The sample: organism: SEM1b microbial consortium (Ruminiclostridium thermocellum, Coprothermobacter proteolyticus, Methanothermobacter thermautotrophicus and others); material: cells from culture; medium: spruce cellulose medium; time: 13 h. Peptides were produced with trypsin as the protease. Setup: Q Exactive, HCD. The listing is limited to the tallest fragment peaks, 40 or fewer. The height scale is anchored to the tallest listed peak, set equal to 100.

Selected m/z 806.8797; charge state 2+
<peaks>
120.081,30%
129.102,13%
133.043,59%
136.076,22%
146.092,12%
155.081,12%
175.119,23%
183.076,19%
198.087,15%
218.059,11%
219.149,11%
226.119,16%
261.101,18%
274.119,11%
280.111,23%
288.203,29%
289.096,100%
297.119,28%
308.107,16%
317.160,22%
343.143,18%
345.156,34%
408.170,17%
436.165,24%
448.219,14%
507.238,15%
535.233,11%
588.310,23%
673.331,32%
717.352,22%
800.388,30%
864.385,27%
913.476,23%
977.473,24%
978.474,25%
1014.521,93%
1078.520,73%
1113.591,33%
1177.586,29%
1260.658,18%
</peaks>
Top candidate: AGC(+57.02)FVTLM(+15.99)ENGELR, probability 0.99
Chemical formula: C67H109N19O23S2 | Monoisotopic mass: 1611.7385 Da | Share of listed intensity explained: 74% | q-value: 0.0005 | From protein: Putative 3,4-dihydroxyphenylacetate 2,3-dioxygenase (COPRO5265_0525, B5Y7Y6) | Position in protein: 41-54 | Stretches of unproven order: A1-C3, N10-E12
Fragment ions:
mz,ion
120.081,immonium F
133.043,immonium C(cam)
175.119,y1
218.059,int GC(+57.02)
261.101,a3
280.111,int C(+57.02)F-28
288.203,y2
289.096,b3
308.107,int C(+57.02)F
408.170,a4
436.165,b4
507.238,a5
535.233,b5
588.310,y5
717.352,y6
800.388,y7-64
864.385,y7
913.476,y8-64
977.473,y8
978.474,y8 13C
1014.521,y9-64
1078.520,y9
1113.591,y10-64
1177.586,y10
1260.658,y11-64